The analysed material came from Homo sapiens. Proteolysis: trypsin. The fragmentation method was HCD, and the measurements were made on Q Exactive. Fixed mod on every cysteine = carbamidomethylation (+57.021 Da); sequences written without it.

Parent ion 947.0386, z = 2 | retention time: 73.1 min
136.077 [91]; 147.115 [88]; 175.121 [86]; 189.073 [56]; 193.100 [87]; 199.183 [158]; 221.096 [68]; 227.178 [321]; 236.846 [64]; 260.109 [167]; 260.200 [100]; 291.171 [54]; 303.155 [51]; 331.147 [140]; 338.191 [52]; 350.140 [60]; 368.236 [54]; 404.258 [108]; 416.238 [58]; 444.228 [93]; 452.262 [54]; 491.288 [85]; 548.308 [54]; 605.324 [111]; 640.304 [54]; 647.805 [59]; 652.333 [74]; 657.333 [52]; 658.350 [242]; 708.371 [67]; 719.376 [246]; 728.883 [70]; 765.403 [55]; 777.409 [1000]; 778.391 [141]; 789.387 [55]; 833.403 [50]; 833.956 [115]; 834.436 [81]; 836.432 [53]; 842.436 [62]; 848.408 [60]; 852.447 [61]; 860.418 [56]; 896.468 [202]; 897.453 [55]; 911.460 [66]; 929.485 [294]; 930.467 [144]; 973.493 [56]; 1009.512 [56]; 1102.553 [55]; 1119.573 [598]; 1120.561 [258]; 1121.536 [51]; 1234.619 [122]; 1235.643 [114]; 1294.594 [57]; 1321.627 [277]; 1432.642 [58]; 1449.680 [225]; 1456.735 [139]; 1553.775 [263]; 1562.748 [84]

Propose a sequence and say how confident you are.
IILPPEKELAMPGEDLK
Estimated confidence: almost certain, 99%

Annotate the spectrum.
y(1) at 147.115, a(2) at 199.183, b(2) at 227.178, y(2) at 260.200, b(8)-NH3 2+ at 452.262, y(6) at 658.350, y(13) 2+ at 728.883, y(14) 2+ at 777.409, y(7) at 789.387, y(15) 2+ at 833.956, y(8) at 860.418, y(9) at 973.493, y(10) at 1102.553, y(13) at 1456.735, y(14) at 1553.775